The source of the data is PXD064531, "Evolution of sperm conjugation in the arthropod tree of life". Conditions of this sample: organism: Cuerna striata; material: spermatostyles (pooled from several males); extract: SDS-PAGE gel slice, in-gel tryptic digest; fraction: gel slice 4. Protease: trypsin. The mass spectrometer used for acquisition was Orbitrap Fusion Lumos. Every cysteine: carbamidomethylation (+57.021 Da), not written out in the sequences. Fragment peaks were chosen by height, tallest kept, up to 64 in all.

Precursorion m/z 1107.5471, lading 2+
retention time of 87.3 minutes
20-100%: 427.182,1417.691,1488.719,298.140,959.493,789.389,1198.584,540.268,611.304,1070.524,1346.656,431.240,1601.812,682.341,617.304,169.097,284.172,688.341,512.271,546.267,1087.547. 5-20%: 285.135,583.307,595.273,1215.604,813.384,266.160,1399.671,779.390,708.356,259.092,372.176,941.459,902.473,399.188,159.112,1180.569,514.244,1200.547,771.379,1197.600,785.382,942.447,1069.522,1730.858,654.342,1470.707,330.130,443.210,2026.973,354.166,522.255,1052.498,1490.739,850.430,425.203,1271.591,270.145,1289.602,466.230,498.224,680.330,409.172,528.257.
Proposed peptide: none found
Neutral mass: 2213.080 Da